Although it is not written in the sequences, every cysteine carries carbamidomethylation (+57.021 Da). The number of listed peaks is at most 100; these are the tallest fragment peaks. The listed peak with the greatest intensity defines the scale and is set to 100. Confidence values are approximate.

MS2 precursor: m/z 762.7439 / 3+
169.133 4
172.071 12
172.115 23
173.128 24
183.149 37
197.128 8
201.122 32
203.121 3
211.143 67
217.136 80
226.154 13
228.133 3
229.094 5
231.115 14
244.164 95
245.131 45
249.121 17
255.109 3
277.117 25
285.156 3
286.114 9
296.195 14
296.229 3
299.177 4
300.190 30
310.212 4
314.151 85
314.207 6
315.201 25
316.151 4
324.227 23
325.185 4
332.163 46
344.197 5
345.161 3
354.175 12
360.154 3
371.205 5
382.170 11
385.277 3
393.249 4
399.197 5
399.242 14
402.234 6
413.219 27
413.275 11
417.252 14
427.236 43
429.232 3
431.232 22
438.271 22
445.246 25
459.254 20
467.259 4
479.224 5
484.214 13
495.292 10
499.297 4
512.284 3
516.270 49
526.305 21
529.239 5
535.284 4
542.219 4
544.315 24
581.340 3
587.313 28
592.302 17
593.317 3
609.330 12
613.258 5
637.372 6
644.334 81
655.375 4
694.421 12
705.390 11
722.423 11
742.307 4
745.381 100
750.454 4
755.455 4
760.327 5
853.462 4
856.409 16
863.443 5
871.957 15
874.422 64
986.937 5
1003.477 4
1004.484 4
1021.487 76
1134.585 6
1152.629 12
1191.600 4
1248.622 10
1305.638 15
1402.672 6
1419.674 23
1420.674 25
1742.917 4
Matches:
#1 MLSIVPLLNGGGLFETGAGGSAPK (0.99)
Molecular formula: C102H168N26O31S; Backbone bonds with an ion: 19 of 23; Stretches of unproven order: M1-L2, P6-L8, P23-K24
Peak annotations: 169.133 [VP-CO internal], 172.071 [NG internal], 173.128 [LS-CO internal], 183.149 [PL-CO internal], 197.128 [VP internal], 201.122 [LS internal], 211.143 [PL internal], 217.136 [a2], 226.154 [y2-H2O], 228.133 [LN internal], 229.094 [NGG internal], 244.164 [y2], 245.131 [b2], 249.121 [FE-CO internal], 277.117 [FE internal], 285.156 [y7-H2O^2], 286.114 [NGGG internal], 296.195 [LSI-H2O internal], 300.190 [SIV internal], 310.212 [IVP internal], 314.151 [b3-H2O], 314.207 [LSI internal], 315.201 [y3], 324.227 [PLL internal], 332.163 [b3], 402.234 [y4], 413.275 [LSIV internal], 417.252 [a4], 427.236 [b4-H2O], 438.271 [PLLN internal], 445.246 [b4], 459.254 [y5], 495.292 [PLLNG internal], 516.270 [y6], 526.305 [b5-H2O], 544.315 [b5], 587.313 [y7], 644.334 [y8], 745.381 [y9], 856.409 [y10-H2O], 863.443 [y19-NH3^2], 871.957 [y19^2], 874.422 [y10], 1003.477 [y11-H2O], 1004.484 [y11-H2O M+1], 1021.487 [y11], 1134.585 [y12], 1152.629 [b12], 1191.600 [y13], 1248.622 [y14], 1305.638 [y15], 1419.674 [y16], 1420.674 [y16 M+1], 1742.917 [y19]

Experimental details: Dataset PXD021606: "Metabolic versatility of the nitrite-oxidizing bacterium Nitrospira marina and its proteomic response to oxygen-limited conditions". The sample was sourced from Nitrospira marina Nb-295. Recorded for this sample: strain: Nb-295; material: cells. The peptides come from proteins digested with trypsin. Instrument used: Q Exactive.